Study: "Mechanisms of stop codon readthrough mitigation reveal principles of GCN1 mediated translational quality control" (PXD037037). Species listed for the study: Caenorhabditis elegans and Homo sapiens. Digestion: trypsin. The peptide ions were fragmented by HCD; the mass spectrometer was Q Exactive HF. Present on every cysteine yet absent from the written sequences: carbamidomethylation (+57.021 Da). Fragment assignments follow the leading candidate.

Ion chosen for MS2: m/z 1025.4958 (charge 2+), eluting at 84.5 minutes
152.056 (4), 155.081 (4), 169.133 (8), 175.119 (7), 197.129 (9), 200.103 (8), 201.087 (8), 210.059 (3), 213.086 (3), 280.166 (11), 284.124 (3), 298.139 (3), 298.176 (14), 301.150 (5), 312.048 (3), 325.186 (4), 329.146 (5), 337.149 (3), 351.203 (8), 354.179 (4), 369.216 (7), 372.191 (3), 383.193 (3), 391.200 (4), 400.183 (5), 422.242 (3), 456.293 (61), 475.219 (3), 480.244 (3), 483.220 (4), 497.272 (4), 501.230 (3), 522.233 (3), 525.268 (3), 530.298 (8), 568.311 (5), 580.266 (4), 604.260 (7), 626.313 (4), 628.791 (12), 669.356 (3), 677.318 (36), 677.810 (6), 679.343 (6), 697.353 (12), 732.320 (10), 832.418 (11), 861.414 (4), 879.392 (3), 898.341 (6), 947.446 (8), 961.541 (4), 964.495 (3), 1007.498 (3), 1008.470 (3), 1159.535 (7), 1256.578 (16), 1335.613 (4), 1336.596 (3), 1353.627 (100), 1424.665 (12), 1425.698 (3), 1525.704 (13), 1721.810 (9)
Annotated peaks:
mz,ion
169.133,PV-CO internal
175.119,y1
197.129,PV internal
200.103,b3
201.087,AE internal
213.086,PD internal
280.166,PVT-H2O internal
298.139,AEP internal
298.176,PVT internal
301.150,a4
329.146,b4
369.216,PVTA internal
456.293,y4
497.272,a6
525.268,b6
580.266,y11 2+
626.313,b7
628.791,y12 2+
669.356,a8
677.318,y13 2+
679.343,b8-H2O
697.353,b8
832.418,y8
861.414,y17 2+
947.446,y9
1159.535,y11
1256.578,y12
1335.613,y13-H2O
1336.596,y13-NH3
1353.627,y13
1424.665,y14
1525.704,y15
Possible sequences: {"GAAEPVTAPPPDDSSSDPLAR": "almost certain, 99%"}
Modifications: none | Theoretical neutral mass: 2048.9651 Da | Precursor mass error: +5.8 ppm | Matched intensity: 75% | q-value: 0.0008 | Protein: Hepatocyte growth factor-regulated tyrosine kinase substrate (hgrs-1, Q17796) | Protein positions: 298-318 | Species: Caenorhabditis elegans | Measured neutral mass: 2048.977 Da | Order taken from the database: G1-A3, P5-V6, P11-D12, S14-D17, P18-A20